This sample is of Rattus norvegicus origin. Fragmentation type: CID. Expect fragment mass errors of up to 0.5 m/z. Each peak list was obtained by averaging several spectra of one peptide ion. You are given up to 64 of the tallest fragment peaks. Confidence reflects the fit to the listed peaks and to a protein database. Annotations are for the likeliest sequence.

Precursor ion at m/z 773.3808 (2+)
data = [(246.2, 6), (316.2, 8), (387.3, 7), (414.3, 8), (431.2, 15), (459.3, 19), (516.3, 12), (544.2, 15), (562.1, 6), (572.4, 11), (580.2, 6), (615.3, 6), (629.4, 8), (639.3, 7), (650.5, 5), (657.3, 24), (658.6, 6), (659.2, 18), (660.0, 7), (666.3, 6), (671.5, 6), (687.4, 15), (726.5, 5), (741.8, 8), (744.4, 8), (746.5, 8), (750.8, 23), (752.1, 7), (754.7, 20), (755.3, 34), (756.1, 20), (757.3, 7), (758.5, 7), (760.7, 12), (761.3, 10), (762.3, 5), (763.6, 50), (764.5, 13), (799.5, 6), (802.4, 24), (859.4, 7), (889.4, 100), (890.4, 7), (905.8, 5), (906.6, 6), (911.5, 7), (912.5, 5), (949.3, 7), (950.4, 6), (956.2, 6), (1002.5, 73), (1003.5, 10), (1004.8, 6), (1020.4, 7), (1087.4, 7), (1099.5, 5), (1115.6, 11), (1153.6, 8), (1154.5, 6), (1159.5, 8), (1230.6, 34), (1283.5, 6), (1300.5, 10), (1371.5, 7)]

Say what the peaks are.
y2 = 246.2, b2 = 316.2, b3 = 431.2, y4 = 459.3, a4 = 516.3, b4 = 544.2, y5 = 572.4, a5 = 629.4, b5-H2O = 639.3, b5 = 657.3, y6 = 687.4, b6 = 744.4, y7 = 802.4, b7 = 859.4, y8 = 889.4, y8 M+1 = 890.4, y9 = 1002.5, y9 M+1 = 1003.5, b9 = 1087.4, y10 = 1115.6, y11 = 1230.6, b11-NH3 = 1283.5, b11 = 1300.5, b12 = 1371.5

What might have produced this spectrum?
WEDILSDDINVAR
Est. probability: 99%
Other candidates: none